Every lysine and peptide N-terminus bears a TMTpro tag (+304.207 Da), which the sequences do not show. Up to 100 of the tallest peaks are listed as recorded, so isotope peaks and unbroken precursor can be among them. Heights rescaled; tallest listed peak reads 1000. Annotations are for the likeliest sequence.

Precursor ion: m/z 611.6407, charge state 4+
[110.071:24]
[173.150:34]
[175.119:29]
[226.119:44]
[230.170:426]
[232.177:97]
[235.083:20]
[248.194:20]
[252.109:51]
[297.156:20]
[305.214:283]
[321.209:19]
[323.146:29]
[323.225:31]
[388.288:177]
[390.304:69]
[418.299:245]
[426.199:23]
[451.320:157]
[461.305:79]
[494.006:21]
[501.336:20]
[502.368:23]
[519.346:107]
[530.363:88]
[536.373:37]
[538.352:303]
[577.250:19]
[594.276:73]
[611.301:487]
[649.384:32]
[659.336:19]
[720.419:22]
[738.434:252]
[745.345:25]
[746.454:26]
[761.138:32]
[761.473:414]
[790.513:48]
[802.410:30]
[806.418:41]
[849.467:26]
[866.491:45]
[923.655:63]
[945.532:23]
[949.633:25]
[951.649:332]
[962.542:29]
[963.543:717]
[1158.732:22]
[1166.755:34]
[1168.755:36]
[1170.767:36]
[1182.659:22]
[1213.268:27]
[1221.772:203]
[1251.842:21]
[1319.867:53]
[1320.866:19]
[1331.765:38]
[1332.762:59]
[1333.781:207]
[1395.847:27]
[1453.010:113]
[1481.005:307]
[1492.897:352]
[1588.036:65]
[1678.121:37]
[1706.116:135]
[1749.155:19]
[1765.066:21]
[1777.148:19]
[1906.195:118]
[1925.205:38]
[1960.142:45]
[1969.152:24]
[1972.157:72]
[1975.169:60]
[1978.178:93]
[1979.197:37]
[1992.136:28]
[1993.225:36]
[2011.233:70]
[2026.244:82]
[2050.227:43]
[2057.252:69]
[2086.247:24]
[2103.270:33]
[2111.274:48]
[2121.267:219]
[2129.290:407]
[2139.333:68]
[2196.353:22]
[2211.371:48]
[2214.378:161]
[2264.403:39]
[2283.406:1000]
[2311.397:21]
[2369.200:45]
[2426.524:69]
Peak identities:
m/z 451.320: y1 +K
m/z 538.352: y2 +S
m/z 738.434: y4 +AE
m/z 866.491: y5 +Q
m/z 963.543: y6 +P
m/z 1395.847: y7 +K
m/z 1492.897: y8 +P
m/z 1925.205: y9 +K
m/z 2026.244: y10 +T
m/z 418.299: b1 +L
m/z 519.346: b2 +T
m/z 951.649: b3 +K
m/z 1481.005: b5 +PK
m/z 1706.116: b7 +PQ
m/z 1777.148: b8 +A
m/z 1906.195: b9 +E
m/z 1993.225: b10 +S
m/z 649.384: y3-18
m/z 720.419: y4-18
m/z 849.467: y5-17
m/z 945.532: y6-18
m/z 501.336: b2-18
m/z 390.304: a1
m/z 923.655: a3
m/z 1453.010: a5
m/z 1678.121: a7
m/z 1749.155: a8
m/z 297.156: int PQA
m/z 426.199: int PQAE
m/z 305.214: whole tag
Proposed sequence: LTKPKPQAESK (confidence 0.99)
Mods: only the fixed ones
Formula: C86[13C]28H195N19[15N]8O29
Precursor mass error: +0.8 ppm
Backbone bonds with an ion: 10 of 10
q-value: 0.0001
Taxon: Mus musculus
Measured neutral mass: 2442.534 Da
Residues whose order the peaks leave open: none

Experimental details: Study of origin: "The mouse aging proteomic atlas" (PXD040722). The sample was sourced from Mus musculus. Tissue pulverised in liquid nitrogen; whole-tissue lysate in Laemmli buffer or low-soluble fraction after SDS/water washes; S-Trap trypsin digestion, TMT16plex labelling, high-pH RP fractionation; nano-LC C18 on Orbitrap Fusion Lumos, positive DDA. Sample details: strain: C57BL/6J; genotype: wild type; mixed in run: ages 6, 15, 24 and 30 months. Cleaved with trypsin. Instrument for these spectra: Orbitrap Fusion Lumos.